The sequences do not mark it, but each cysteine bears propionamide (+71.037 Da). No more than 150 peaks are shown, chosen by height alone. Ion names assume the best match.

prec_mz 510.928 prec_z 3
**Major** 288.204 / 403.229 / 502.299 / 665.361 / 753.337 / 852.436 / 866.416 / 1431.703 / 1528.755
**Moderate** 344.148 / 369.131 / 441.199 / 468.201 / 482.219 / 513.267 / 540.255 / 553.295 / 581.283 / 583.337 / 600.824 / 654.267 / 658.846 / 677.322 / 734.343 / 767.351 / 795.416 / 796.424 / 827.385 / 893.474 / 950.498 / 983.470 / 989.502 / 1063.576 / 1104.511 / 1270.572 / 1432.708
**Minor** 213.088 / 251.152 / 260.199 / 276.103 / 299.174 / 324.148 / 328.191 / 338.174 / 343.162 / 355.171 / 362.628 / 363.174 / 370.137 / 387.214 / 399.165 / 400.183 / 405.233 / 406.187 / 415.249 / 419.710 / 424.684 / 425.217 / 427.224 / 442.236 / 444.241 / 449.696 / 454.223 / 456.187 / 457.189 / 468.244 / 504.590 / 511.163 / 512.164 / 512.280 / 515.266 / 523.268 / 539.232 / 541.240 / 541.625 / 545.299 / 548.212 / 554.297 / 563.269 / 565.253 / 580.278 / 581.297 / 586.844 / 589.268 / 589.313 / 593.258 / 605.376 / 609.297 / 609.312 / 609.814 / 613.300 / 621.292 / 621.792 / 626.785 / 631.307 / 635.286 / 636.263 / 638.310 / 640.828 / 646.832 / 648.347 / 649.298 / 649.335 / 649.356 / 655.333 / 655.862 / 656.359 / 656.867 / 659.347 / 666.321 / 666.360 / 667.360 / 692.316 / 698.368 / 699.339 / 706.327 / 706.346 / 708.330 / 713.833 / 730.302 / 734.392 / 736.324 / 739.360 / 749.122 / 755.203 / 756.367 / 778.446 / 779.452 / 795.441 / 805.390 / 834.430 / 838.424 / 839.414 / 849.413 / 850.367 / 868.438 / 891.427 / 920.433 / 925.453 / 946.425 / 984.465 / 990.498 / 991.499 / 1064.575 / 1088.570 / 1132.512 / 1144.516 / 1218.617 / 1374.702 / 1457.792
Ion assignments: 288.204 y2, 369.131 int(GCH), 403.229 y3, 468.201 b4, 482.219 int(GCHI), 502.299 y4, 553.295 a5, 554.297 a5 M+1, 563.269 b5-H2O, 581.283 b5, 600.824 y10++, 638.310 b6, 648.347 y5-NH3, 665.361 y5, 666.360 y5 M+1, 753.337 b7, 778.446 y6, 838.424 a8, 866.416 b8, 893.474 y7, 950.498 y8, 1063.576 y9, 1064.575 y9 M+1, 1374.702 y11, 1431.703 y12, 1432.708 y12 M+1
Proposed peptide: VGCHIGDLYVDLR [almost certain, 99%]
PTMs: only the fixed ones
Formula: C67H107N19O20S
Calculated mass: 1529.7660 Da
Intensity explained: 39%
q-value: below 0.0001
Protein: Spectrin beta chain, non-erythrocytic 4 (SPTBN4, Q9H254)
Residues the ladder does not order: L12-R13

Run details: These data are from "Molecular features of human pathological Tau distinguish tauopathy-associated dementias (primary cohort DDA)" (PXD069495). Organism(s): Homo sapiens. Recorded for this sample: material: cerebral cortex; clinical group: chronic traumatic encephalopathy; extract: sarkosyl-insoluble fraction. The digest was prepared with trypsin. Spectra were acquired on timsTOF Pro.